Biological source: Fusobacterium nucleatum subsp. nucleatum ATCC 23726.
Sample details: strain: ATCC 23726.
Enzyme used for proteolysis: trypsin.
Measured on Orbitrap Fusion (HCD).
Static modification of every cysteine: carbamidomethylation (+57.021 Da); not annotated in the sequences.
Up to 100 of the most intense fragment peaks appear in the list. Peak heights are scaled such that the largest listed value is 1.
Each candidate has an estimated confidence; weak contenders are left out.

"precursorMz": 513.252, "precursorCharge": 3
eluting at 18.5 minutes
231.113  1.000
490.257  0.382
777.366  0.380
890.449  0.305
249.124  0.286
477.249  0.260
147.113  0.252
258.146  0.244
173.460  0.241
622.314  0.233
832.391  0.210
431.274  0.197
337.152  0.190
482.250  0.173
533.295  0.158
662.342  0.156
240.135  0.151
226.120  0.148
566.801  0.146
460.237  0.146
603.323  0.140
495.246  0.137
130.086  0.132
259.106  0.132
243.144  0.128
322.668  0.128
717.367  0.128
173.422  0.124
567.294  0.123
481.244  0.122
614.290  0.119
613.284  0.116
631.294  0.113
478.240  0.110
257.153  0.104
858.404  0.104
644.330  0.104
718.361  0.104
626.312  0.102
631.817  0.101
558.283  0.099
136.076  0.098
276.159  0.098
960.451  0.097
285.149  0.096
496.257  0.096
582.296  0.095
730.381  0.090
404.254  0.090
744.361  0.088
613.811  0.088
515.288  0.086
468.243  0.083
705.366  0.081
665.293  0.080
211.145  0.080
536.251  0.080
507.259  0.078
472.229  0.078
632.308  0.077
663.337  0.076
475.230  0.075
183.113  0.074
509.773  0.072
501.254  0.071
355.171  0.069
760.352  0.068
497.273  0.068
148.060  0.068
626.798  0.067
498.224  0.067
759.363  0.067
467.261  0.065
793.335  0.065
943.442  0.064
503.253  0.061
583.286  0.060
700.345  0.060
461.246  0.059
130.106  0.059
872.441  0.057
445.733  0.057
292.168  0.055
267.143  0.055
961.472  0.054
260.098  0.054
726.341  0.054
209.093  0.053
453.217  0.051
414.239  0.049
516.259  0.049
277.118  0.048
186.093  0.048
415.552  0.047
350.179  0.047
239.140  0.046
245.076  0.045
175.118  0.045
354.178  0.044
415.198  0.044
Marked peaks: 147.113 -> y1; 276.159 -> y2; 404.254 -> y3; 533.295 -> y4; 662.342 -> y5; 777.366 -> y6; 890.449 -> y7; 445.733 -> y7²⁺; 509.773 -> y8²⁺; 566.801 -> y9²⁺; 277.118 -> b2; 130.086 -> y1-NH3; 258.146 -> y2-H2O; 515.288 -> y4-H2O; 516.259 -> y4-NH3; 644.330 -> y5-H2O; 322.668 -> y5-H2O²⁺; 759.363 -> y6-H2O; 760.352 -> y6-NH3; 872.441 -> y7-H2O; 501.254 -> y8-NH3²⁺; 558.283 -> y9-NH3²⁺; 622.314 -> y10-H2O²⁺; 259.106 -> b2-H2O; 744.361 -> b6-NH3; 858.404 -> b7-H2O; 249.124 -> a2; 507.259 -> precursor-H2O³⁺
Candidate: EFENKLDEEKEK
Confidence: 99%
Modifications: none
Theoretical neutral mass: 1536.7308 Da
Matched intensity: 32%
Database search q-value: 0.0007
Protein: Ribonuclease Y (rny, Q8RHT2)
Protein positions: 165-176